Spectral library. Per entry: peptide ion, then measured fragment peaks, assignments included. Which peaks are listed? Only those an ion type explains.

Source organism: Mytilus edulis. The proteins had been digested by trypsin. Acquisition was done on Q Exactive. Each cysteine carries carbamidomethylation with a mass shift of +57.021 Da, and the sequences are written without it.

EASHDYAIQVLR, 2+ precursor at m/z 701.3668
(110.071,87) [Imm-H]
(136.075,97) [Imm-Y]
(175.118,94) [y1]
(515.328,39) [y4]
(522.192,27) [b5-H2O]
(557.807,44) [y9++]
(628.412,30) [y5]
(692.850,26) [precursor-NH3++]
(699.452,44) [y6]
(862.512,84) [y7]
(977.540,100) [y8]
ID confidence: good

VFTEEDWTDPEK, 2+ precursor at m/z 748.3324
(120.080,100) [Imm-F]
(129.102,10) [y1-H2O]
(130.086,6) [y1-NH3]
(147.112,13) [y1]
(159.090,9) [Imm-W]
(199.107,8) [int. PE-CO]
(203.102,12) [int. TE-CO]
(213.086,6) [int. DP]
(219.148,67) [a2]
(221.128,6) [int. FT-CO]
(227.102,15) [int. PE]
(231.094,13) [int. TE]
(247.143,26) [b2]
(249.121,7) [int. FT]
(258.143,9) [y2-H2O]
(276.154,8) [y2]
(330.180,6) [b3-H2O]
(348.190,6) [b3]
(355.196,5) [y3-H2O]
(373.207,92) [y3]
(475.165,6) [int. TEED]
(488.233,17) [y4]
(589.280,18) [y5]
(689.790,4) [y11-H2O++]
(775.356,21) [y6]
(890.384,21) [y7]
(1001.416,5) [y8-H2O]
(1019.426,26) [y8]
(1130.461,6) [y9-H2O]
(1148.467,21) [y9]
(1249.516,49) [y10]
(1396.585,8) [y11]
ID confidence: firm